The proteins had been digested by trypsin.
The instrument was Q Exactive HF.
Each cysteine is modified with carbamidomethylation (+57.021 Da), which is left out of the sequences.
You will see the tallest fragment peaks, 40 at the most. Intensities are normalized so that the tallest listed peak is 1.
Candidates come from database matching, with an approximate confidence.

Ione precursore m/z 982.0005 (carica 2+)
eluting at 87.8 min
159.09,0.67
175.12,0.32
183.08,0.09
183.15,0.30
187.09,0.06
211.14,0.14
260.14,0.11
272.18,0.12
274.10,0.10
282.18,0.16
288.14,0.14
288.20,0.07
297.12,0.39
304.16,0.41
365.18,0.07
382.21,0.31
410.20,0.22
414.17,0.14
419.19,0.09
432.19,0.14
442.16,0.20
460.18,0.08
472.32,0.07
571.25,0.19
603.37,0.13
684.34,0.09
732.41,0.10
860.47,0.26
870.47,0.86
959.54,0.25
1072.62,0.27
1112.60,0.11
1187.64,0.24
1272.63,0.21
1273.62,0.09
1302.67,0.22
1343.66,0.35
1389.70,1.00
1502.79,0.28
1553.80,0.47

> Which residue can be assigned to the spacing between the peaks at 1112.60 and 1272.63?
For a gap of 160.03, the match is cysteine (C) with carbamidomethylation, with residue mass 160.03.

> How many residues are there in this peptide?
17 residues in total.

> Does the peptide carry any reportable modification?
Yes. Present: cyclisation to pyroglutamate on the N-terminus.

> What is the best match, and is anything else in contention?
[Gln->pyro-Glu]-QANIPIACEIPQLIDER
Posterior probability: 99%

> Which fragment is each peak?
175.12 = y1 | 183.08 = b2 | 282.18 = int PIA | 297.12 = b3 | 304.16 = y2 | 382.21 = a4 | 410.20 = b4 | 419.19 = y3 | 571.25 = int PIACE | 684.34 = int PIACEI | 870.47 = y7 | 1112.60 = y9 | 1272.63 = y10 | 1343.66 = y11 | 1553.80 = y13